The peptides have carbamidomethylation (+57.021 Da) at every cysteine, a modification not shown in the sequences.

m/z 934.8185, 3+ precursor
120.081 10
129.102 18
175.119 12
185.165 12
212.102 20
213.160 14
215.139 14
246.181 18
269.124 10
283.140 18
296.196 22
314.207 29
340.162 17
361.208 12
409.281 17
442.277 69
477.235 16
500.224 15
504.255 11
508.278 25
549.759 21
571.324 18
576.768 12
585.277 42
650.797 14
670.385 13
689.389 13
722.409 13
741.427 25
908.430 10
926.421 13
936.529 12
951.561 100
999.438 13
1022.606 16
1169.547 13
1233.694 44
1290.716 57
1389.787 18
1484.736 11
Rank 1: GNARPTGGAGCVAMLVGPNAPIAVEPGLR (99%)
Formula: C119H200N38O36S2
Error: -3.3 ppm
Intensity explained: 69%
From protein: Hydroxymethylglutaryl-CoA synthase (NCU03922, Q1K5Z3)
Protein positions: 155-183
Species: Neurospora crassa
Neutral mass: 2801.434 Da
Stretches of unproven order: G1-C11, P18-N19, P21-I22, P26-L28
What each peak is: y1 at 175.12, int LV-28 at 185.17, int PN at 212.10, int LV at 213.16, int GPN at 269.12, int PNA at 283.14, int GPNA at 340.16, y4 at 442.28, b11^2+ at 500.22, b12^2+ at 549.76, y5 at 571.32, b13-17^2+ at 576.77, b13^2+ at 585.28, b14^2+ at 650.80, y6 at 670.39, y7 at 741.43, y9 at 951.56, b11 at 999.44, y10 at 1022.61, b13 at 1169.55, y12 at 1233.69, y13 at 1290.72, y14 at 1389.79

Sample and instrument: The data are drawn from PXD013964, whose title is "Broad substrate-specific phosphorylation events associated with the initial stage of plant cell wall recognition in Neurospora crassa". The origin of the sample is Neurospora crassa. Recorded for this sample: strain: FGSC 2489; genotype: wild type; medium: Vogel's salts, pre-grown on 2% sucrose; treatment: glucomannodextrins; dose: 2 mM; time: 2 minute. Digest: trypsin. Source instrument: Q Exactive.